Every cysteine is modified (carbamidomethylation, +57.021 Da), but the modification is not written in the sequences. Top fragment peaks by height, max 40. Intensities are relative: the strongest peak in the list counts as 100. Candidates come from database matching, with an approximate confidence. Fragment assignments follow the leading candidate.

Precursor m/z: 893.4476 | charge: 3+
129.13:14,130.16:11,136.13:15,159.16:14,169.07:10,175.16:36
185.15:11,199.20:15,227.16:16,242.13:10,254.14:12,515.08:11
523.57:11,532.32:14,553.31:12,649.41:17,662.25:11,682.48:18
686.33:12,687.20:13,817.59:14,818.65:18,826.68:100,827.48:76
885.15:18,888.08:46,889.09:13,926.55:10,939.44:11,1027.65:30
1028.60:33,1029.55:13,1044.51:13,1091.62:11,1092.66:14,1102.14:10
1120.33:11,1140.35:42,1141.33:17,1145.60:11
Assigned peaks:
  826.68 y13++
  175.16 y1
  1028.60 y8-NH3
  1027.65 b9
  682.48 b12-H2O++
  649.41 y10++
  532.32 y4
  817.59 b14++ or y13-H2O++
  159.16 W immonium
  129.13 a1
  1029.55 y8-NH3 M+1
  686.33 b6
  553.31 b5-H2O
  523.57 y8++
  1102.14 y18-H2O++
  242.13 a2
Peptide: RLSTIDLLDPQEHDRLDEWGNR
Chance of being right: 0.90
Modified residues: none
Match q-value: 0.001
Stretches of unproven order: R1-D6, L7-D9, P10-E12, H13-D14, R15-E18, W19-N21

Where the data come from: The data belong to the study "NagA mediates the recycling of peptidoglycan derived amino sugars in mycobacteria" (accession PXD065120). The analysed material came from Mycolicibacterium smegmatis. Cells grown in 7H9 to OD600 0.8, lysed by lysozyme, bead-beating and sonication; proteins run briefly on SDS-PAGE, in-gel trypsin digestion; nanoLC on Orbitrap Fusion, HCD, label-free. Sample conditions: material: whole cells; medium: Middlebrook 7H9; time: mid-exponential phase (OD600 0.8); genotype: wild type. enzyme=trypsin. Measurements were performed with Orbitrap Fusion as the instrument. The fragment scans are low resolution (about ±0.5 m/z).